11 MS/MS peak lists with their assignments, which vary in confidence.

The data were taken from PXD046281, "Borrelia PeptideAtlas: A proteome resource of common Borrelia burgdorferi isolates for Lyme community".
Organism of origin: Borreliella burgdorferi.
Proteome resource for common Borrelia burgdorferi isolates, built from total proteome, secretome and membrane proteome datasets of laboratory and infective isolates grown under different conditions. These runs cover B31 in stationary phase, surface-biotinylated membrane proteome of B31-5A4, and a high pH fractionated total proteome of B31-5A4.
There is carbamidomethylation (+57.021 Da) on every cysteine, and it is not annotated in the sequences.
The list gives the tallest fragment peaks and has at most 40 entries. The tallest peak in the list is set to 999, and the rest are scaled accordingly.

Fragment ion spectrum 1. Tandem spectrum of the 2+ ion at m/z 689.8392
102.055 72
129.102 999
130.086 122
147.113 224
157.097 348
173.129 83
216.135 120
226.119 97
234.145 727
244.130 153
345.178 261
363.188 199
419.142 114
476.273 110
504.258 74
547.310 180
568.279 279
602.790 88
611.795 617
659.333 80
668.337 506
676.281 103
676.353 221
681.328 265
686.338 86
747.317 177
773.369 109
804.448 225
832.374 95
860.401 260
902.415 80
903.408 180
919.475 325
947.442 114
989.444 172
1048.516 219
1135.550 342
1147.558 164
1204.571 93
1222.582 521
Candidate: [Acetyl]-ISSEDKEAIESK selected as M+1 (prob. 0.99)
Calculated monoisotopic mass: 1376.6671 Da | Cleavages seen: 11 of 11
What each peak is:
immonium E 102.055
y(1)-H2O 129.102
y(1)-NH3 130.086
y(1) 147.113
y(2)-H2O 216.135
y(2) 234.145
DK internal 244.130
y(3)-H2O 345.178
y(3) 363.188
SSED internal 419.142
y(4) 476.273
y(5) 547.310
y(10)++ 568.279
y(11)-H2O++ 602.790
y(11)++ 611.795
y(6) 676.353
y(7) 804.448
b(8) 902.415
b(8) iso1 903.408
y(8) 919.475
y(9) 1048.516
y(10) 1135.550
y(11)-H2O 1204.571
y(11) 1222.582

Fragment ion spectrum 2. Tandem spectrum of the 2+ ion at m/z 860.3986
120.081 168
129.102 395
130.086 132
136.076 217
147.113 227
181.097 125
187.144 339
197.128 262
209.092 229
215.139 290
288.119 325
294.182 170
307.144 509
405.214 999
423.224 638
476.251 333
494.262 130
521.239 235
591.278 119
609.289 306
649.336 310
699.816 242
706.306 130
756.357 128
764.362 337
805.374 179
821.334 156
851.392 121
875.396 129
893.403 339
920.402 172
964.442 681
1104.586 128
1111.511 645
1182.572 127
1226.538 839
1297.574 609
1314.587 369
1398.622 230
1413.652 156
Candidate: no confident match

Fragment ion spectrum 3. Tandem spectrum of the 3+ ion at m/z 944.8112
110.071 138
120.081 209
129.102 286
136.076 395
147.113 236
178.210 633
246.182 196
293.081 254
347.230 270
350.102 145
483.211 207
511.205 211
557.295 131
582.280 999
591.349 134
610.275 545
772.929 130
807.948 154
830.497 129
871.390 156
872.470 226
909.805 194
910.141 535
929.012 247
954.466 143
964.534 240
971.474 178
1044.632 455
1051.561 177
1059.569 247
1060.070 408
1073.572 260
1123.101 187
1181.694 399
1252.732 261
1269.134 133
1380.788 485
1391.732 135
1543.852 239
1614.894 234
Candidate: [Acetyl]-LGEM[Oxidation]EVWALEAYGAAHTLQELLTVK selected as M+2 (prob. 0.60) or [Acetyl]-LGEMEVW[Oxidation]ALEAYGAAHTLQELLTVK selected as M+2 (prob. 0.30)
What each peak is for the first candidate:
immonium H 110.071
y(1)-H2O 129.102
immonium Y 136.076
y(1) 147.113
y(2) 246.182
y(3) 347.230
y(10)++ 591.349
y(15)++ 807.948
y(7) 830.497
y(16)++ 872.470
y(17)++ 929.012
y(18)++ 964.534
y(9) 1044.632
y(10) 1181.694
y(11) 1252.732
y(13) 1380.788
y(14) 1543.852
y(15) 1614.894

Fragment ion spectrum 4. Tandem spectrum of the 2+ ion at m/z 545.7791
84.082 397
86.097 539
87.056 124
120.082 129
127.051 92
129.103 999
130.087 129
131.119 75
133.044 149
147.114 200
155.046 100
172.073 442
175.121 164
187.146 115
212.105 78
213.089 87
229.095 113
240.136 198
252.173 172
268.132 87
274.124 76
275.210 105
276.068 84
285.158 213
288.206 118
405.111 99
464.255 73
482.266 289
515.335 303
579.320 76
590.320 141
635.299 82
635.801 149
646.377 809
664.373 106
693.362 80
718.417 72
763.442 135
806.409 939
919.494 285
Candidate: unknown

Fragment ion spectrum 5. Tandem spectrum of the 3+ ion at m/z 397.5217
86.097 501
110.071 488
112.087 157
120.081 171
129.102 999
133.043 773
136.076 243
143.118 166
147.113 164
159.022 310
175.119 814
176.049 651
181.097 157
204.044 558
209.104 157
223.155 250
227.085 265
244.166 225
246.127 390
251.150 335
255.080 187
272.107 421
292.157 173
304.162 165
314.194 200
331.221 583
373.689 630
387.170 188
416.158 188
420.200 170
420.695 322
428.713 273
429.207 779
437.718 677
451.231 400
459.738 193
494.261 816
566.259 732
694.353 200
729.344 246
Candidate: [Acetyl]-CIQYHDRR selected as M+1 (prob. 0.90)
Calculated monoisotopic mass: 1188.5458 Da | Cleavages seen: 6 of 7
What each peak is:
immonium L/I 86.097
immonium H 110.071
immonium R-NH3 112.087
immonium C(cam) 133.043
immonium Y 136.076
y(1) 175.119
y(4)++ 292.157
y(2)-NH3 314.194
y(2) 331.221
y(5)++ 373.689
YHD internal 416.158
y(6)-H2O++ 428.713
y(6)++ 437.718
y(7)++ 494.261
y(5)-NH3 729.344

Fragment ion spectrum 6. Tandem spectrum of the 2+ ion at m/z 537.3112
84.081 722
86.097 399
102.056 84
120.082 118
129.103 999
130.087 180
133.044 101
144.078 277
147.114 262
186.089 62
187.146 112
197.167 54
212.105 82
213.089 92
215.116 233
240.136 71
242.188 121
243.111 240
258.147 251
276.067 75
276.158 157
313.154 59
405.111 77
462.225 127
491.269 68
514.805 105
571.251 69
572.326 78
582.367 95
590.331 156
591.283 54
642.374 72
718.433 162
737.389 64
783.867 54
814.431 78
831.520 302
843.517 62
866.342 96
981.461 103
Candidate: unknown

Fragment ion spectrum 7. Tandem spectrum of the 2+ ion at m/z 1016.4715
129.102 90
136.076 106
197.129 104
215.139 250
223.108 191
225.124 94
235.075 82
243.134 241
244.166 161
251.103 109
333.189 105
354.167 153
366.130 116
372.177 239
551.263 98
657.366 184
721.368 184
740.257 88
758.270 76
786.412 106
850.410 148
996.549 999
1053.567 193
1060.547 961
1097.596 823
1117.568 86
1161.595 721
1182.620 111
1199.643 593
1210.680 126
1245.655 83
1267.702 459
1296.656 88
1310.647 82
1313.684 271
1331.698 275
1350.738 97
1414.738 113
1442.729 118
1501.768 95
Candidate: SYDTSM[Oxidation]GITPLEGLAM[Oxidation]GTR (prob. 0.99)
Calculated monoisotopic mass: 2030.9289 Da | Precursor error: -0.2 ppm | Cleavages seen: 10 of 18
What each peak is:
immonium Y 136.076
a(2) 223.108
b(2) 251.103
y(3) 333.189
b(3) 366.130
y(5) 551.263
y(7)-CH4SO 657.366
y(7) 721.368
b(7)-H2O 740.257
b(7) 758.270
y(8)-CH4SO 786.412
y(8) 850.410
y(10)-CH4SO 996.549
y(10) 1060.547
y(11)-CH4SO 1097.596
y(11) 1161.595
y(12)-CH4SO 1210.680
y(13)-CH4SO 1267.702
y(13)-H2O 1313.684
y(13) 1331.698
y(14)-CH4SO 1414.738
y(15)-CH4SO 1501.768

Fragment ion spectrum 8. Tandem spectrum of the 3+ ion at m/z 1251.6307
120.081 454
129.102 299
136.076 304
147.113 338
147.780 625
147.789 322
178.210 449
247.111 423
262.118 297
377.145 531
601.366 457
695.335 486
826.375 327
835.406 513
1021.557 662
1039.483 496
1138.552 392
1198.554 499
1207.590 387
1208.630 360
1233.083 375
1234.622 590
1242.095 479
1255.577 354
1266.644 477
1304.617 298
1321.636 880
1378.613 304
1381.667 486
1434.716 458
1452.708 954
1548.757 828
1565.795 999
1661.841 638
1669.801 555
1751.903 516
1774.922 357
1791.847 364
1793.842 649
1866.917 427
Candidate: not identified

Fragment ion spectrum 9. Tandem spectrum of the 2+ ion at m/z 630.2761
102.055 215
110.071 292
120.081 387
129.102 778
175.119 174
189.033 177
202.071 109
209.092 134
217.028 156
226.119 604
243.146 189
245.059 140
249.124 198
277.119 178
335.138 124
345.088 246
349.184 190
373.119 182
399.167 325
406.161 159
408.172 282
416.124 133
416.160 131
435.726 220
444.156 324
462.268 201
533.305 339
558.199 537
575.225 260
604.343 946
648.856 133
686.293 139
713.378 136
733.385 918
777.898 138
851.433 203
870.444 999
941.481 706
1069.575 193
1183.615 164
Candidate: unidentified

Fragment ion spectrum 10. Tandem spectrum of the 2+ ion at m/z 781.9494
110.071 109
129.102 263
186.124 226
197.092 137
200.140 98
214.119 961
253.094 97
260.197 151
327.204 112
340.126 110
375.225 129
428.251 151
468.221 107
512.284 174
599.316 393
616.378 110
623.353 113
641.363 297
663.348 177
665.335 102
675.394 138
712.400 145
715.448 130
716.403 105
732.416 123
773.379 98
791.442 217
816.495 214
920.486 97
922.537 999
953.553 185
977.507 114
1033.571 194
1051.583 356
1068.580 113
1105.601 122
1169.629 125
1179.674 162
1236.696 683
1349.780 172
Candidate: not identified

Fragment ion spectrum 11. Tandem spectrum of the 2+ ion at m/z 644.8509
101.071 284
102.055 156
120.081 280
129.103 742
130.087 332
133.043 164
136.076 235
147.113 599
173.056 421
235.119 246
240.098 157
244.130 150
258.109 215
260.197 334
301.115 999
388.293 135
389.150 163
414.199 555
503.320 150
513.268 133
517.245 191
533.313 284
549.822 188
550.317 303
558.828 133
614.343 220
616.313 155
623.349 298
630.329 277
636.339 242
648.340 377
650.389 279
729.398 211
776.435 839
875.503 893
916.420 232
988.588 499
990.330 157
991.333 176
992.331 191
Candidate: [Acetyl]-EQ[Deamidated]LVKDCLIK (prob. 0.85)
Calculated monoisotopic mass: 1287.6744 Da | Precursor error: +9.9 ppm | Cleavages seen: 7 of 9
What each peak is:
immonium E 102.055
y(1)-H2O 129.103
y(1)-NH3 130.087
immonium C(cam) 133.043
y(1) 147.113
KD internal 244.130
y(2) 260.197
DCL internal 389.150
KDCL internal 517.245
y(4) 533.313
y(9)-H2O++ 550.317
y(5)-H2O 630.329
p-NH3++ 636.339
y(5) 648.340
y(6) 776.435
y(7) 875.503
y(8) 988.588